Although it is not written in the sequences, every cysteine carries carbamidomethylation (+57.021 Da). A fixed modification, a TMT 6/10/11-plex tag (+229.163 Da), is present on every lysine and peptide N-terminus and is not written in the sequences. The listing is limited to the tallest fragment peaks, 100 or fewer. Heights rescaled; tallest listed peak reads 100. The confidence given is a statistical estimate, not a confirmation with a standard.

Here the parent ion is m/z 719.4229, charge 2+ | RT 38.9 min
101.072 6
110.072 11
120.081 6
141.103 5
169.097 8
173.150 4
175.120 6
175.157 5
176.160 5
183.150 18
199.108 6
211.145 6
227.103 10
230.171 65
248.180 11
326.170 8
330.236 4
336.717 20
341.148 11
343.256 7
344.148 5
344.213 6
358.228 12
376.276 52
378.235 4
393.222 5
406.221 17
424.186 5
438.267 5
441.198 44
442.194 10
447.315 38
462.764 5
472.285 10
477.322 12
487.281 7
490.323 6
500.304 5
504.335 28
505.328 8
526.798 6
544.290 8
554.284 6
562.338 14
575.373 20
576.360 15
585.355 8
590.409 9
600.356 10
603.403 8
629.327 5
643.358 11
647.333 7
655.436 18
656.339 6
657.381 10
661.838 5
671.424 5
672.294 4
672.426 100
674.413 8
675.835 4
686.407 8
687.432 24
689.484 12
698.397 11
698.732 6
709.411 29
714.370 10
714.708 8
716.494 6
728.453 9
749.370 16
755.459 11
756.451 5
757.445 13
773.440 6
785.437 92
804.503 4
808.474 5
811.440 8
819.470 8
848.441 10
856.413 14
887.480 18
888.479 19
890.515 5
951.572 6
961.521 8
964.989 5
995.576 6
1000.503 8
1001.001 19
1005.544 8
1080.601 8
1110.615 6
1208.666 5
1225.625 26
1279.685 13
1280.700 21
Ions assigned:
  376.276 y1
  477.322 y2
  590.409 y3
  689.484 y4
  804.503 y5
  951.572 y6
  1080.601 y7
  358.228 b1
  487.281 b2
  749.370 b4
  848.441 b5
  961.521 b6
  330.236 a1
  101.072 imm Q
  120.081 imm F
  230.171 intact tag
Call: QEFDVITK
Posterior probability: 0.90
Modified residues: only the fixed ones
Calculated monoisotopic mass: 1436.8281 Da
Explained intensity: 18%
From protein: Zinc finger, DBF-type containing 2 (Zdbf2, D4A582)
Location: 1116-1123
Species: Rattus norvegicus
Neutral mass: 1436.831 Da

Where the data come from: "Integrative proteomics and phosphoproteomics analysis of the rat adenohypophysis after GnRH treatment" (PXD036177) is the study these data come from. The sample under study is from Rattus norvegicus. Experimental condition: material: adenohypophysis; multiplexed conditions: negative control and GnRH (gonadorelin) treated. Digestion: trypsin. Spectra were acquired by HCD fragmentation; the instrument was Q Exactive HF.